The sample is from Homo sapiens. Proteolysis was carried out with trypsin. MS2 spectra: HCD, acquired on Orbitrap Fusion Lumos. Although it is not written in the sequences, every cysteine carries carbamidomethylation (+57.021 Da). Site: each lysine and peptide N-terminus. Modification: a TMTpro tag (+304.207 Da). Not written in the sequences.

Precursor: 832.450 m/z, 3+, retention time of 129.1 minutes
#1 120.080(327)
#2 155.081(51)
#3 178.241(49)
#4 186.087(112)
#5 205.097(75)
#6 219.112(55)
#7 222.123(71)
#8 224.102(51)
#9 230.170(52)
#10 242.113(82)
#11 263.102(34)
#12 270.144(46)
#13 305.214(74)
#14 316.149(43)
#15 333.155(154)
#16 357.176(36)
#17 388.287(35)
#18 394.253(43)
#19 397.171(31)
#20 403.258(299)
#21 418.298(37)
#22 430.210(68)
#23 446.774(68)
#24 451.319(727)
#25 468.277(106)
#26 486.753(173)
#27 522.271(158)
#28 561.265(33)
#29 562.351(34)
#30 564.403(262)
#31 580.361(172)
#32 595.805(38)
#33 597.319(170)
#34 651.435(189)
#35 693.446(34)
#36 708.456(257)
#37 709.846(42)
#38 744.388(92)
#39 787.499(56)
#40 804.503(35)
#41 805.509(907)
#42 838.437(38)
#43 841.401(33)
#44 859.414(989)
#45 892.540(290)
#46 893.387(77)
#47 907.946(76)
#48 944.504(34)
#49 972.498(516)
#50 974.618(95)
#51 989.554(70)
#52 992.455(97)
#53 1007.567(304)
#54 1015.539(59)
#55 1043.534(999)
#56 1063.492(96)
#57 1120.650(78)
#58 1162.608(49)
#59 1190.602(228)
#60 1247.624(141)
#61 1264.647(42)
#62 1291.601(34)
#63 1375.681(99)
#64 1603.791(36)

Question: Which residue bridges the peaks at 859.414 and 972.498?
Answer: The gap amounts to 113.084; the matching residue is leucine or isoleucine (L/I) at residue mass 113.084.

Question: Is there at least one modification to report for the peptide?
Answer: The answer is no.

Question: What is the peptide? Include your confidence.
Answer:
1. YEFDLAFGQLDSPGSLK (prob. 0.99)

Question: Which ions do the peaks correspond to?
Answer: imm. F (120.080), PG internal (155.081), GQ internal (186.087), FG internal (205.097), AF internal (219.112), SPG-H2O internal (224.102), SPG internal (242.113), FD internal (263.102), tag ion (305.214), LDS internal (316.149), FGQ internal (333.155), QLD internal (357.176), y5-H2O++ (394.253), y5++ (403.258), y6++ (446.774), y1 (451.319), b1 (468.277), y2 (564.403), b2 (597.319), y3 (651.435), y4 (708.456), b3 (744.388), y5-H2O (787.499), y5 (805.509), b4-H2O (841.401), b4 (859.414), y6 (892.540), a5 (944.504), b5 (972.498), y7-H2O (989.554), y7 (1007.567), a6 (1015.539), b6 (1043.534), y8 (1120.650), a7 (1162.608), b7 (1190.602), b8 (1247.624), b9 (1375.681), b11 (1603.791)

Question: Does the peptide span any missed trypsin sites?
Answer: None were missed.